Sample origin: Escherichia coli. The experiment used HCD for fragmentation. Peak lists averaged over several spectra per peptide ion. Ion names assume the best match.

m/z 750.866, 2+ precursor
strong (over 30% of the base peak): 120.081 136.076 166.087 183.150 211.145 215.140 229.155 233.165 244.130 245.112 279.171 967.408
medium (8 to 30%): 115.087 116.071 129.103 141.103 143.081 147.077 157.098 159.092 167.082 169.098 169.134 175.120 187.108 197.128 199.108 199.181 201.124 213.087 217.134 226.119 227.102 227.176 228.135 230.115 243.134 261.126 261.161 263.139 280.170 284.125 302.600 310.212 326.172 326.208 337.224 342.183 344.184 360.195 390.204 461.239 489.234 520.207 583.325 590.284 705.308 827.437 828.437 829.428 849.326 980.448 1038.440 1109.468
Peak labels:
- 120.081: Imm-F
- 166.087: y1
- 233.165: a2
- 261.161: b2
- 279.171: y2
- 280.170: y2 iso1
- 390.204: b3
- 461.239: b4
- 590.284: b5
- 705.308: b6
- 967.408: b8
- 1038.440: b9
Peptide: FLEAEDFDAAIIF
Estimated confidence: very high
Could also be: none in contention
Elemental formula: C72H101N13O22
Cleavages seen: 9 of 12
Order not shown by the fragments: F1-L2, F7-D8, A10-I11